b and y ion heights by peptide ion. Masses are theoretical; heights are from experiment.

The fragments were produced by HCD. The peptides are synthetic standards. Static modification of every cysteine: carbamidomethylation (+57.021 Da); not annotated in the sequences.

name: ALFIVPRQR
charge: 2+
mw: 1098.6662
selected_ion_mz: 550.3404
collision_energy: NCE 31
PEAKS
175.119 = 45 [y1], 185.128 = 44 [b2],
278.669 = 23 [y4 2+], 303.178 = 9 [y2],
328.204 = 16 [y5 2+], 332.197 = 100 [b3],
384.746 = 19 [y6 2+], 445.281 = 40 [b4],
458.280 = 96 [y7 2+], 514.822 = 27 [y8 2+],
544.349 = 9 [b5], 556.331 = 84 [y4],
655.400 = 41 [y5], 768.484 = 32 [y6],
797.503 = 8 [b7], 915.552 = 29 [y7],
925.562 = 22 [b8]
$$$$

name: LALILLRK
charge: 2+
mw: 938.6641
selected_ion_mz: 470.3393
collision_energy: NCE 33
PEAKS
147.113 = 8 [y1], 185.128 = 61 [b2],
265.195 = 1 [y4 2+], 298.213 = 32 [b3],
303.214 = 5 [y2], 321.737 = 9 [y5 2+],
378.279 = 32 [y6 2+], 411.297 = 6 [b4],
413.797 = 16 [y7 2+], 416.298 = 22 [y3],
524.381 = 1 [b5], 529.382 = 100 [y4],
642.466 = 93 [y5], 755.550 = 75 [y6],
793.566 = 1 [b7], 826.587 = 36 [y7]
$$$$

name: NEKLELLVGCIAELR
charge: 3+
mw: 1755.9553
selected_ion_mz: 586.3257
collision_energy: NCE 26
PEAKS
175.119 = 4 [y1], 244.093 = 3 [b2],
288.203 = 10 [y2], 301.187 = 3 [y5 2+],
364.203 = 5 [b6 2+], 372.188 = 2 [b3],
381.202 = 14 [y6 2+], 409.713 = 7 [y7 2+],
417.246 = 14 [y3], 420.745 = 15 [b7 2+],
459.247 = 14 [y8 2+], 470.279 = 10 [b8 2+],
485.272 = 3 [b4], 488.283 = 63 [y4],
498.790 = 4 [b9 2+], 515.789 = 2 [y9 2+],
578.805 = 3 [b10 2+], 601.367 = 36 [y5],
614.314 = 7 [b5], 727.398 = 43 [b6],
757.442 = 3 [y13 2+], 761.397 = 27 [y6],
818.419 = 100 [y7], 840.483 = 64 [b7],
917.487 = 24 [y8], 939.551 = 13 [b8],
996.572 = 6 [b9], 1030.571 = 1 [y9],
1156.603 = 5 [b10]
$$$$

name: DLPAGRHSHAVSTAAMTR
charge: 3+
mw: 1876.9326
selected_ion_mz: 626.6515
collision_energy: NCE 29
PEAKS
229.118 = 11 [b2], 478.244 = 7 [y4],
486.244 = 14 [b9 2+], 521.763 = 22 [b10 2+],
522.766 = 7 [y10 2+], 549.281 = 7 [y5],
566.282 = 1 [y11 2+], 571.297 = 17 [b11 2+],
614.813 = 1 [b12 2+], 650.329 = 9 [y6],
737.361 = 36 [y7], 741.373 = 9 [y14 2+],
776.892 = 16 [y15 2+], 825.418 = 100 [y16 2+],
834.422 = 3 [b8], 836.429 = 22 [y8],
907.467 = 13 [y9]
$$$$

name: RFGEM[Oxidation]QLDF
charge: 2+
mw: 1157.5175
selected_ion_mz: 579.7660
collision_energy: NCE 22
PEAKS
166.086 = 60 [y1], 281.113 = 79 [y2],
304.177 = 6 [b2], 319.142 = 5 [b5 2+],
361.198 = 1 [b3], 383.171 = 33 [b6 2+],
394.197 = 7 [y3], 439.713 = 38 [b7 2+],
490.241 = 11 [b4], 497.227 = 74 [b8 2+],
522.256 = 3 [y4], 637.276 = 23 [b5],
669.291 = 3 [y5], 765.335 = 68 [b6],
878.419 = 100 [b7], 993.446 = 75 [b8]
$$$$

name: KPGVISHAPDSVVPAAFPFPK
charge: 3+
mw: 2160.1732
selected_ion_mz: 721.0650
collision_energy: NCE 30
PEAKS
147.113 = 8 [y1], 226.155 = 8 [b2],
244.166 = 19 [y2], 360.214 = 9 [b7 2+],
382.245 = 2 [b4], 395.732 = 7 [b8 2+],
437.745 = 32 [y8 2+], 488.287 = 21 [y4],
501.772 = 13 [b10 2+], 545.288 = 26 [b11 2+],
594.822 = 43 [b12 2+], 635.355 = 9 [y5],
644.356 = 33 [b13 2+], 686.369 = 3 [y13 2+],
706.392 = 7 [y6], 719.420 = 6 [b7],
721.888 = 28 [y14 2+], 763.920 = 3 [b16 2+],
777.429 = 6 [y7], 790.457 = 26 [b8],
837.454 = 4 [b17 2+], 874.482 = 100 [y8],
890.475 = 2 [y17 2+], 968.520 = 5 [y19 2+],
973.551 = 16 [y9], 1017.046 = 5 [y20 2+],
1072.619 = 3 [y10], 1159.651 = 7 [y11],
1188.637 = 7 [b12], 1274.678 = 2 [y12],
1287.706 = 13 [b13], 1371.731 = 6 [y13],
1442.768 = 2 [y14]
$$$$